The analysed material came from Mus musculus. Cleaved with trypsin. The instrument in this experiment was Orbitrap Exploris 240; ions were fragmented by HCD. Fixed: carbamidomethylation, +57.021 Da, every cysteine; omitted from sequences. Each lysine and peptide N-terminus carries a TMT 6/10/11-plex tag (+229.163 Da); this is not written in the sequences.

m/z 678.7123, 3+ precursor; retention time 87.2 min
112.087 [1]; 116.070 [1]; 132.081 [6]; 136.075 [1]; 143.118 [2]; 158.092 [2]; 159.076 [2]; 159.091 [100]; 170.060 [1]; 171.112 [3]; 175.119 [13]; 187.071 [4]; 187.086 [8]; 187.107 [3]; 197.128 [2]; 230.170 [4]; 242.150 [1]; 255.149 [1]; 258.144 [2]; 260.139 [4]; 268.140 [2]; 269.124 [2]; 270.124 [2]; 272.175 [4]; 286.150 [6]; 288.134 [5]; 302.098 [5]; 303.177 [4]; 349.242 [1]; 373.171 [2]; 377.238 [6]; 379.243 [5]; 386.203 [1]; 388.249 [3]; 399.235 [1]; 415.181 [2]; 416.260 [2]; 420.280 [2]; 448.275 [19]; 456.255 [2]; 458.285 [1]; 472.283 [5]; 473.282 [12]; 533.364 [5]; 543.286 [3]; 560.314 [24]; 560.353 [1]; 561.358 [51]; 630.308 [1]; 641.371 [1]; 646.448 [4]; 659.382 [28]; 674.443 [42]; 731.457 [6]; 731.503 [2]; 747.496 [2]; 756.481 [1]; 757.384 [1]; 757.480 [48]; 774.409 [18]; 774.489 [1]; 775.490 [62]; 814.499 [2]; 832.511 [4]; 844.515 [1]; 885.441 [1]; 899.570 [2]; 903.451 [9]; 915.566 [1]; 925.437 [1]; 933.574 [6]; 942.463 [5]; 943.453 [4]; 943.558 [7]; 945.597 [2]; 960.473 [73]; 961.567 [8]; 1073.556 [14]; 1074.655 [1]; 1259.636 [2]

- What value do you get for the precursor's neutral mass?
  2033.115 Da, where the mass equals 3 times (m/z − 1.00728).

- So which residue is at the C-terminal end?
  Arginine, symbol R.

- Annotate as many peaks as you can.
  175.119 (y1), 303.177 (y2), 416.260 (y3), 473.282 (y4), 560.314 (y5), 659.382 (y6), 774.409 (y7), 903.451 (y8), 960.473 (y9), 1073.556 (y10), 1259.636 (y11), 377.238 (b1), 448.275 (b2), 561.358 (b3), 674.443 (b4), 775.490 (b5), 961.567 (b6), 1074.655 (b7), 158.092 (y1-17), 286.150 (y2-17), 399.235 (y3-17), 456.255 (y4-17), 543.286 (y5-17), 641.371 (y6-18), 757.384 (y7-17), 885.441 (y8-18), 942.463 (y9-18), 943.453 (y9-17), 757.480 (b5-18), 943.558 (b6-18), 349.242 (a1), 420.280 (a2), 533.364 (a3), 646.448 (a4), 747.496 (a5), 933.574 (a6), 143.118 (IG-28 internal), 159.076 (GE-28 internal), 171.112 (IG internal), 187.071 (GE internal), 187.107 (VS internal), 242.150 (LQ internal), 258.144 (SGL internal), 260.139 (TW-28 internal), 270.124 (TW-18 internal), 288.134 (TW internal), 302.098 (GED internal), 386.203 (SGLQ internal), 415.181 (IGED internal), 112.087 (immonium R-17), 159.091 (immonium W), 230.170 (tag ion)

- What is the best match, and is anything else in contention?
  - FALITWIGEDVSGLQR (99%)

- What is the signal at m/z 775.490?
  m/z 775.490: b5, the first 5 residues (FALIT), charge 1+.

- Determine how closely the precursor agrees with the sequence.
  With a calculated m/z of 678.7122, the error comes to +0.1 ppm.

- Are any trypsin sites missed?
  No site was missed.

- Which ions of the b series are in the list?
  b1, b2, b3, b4, b5, b6 and b7.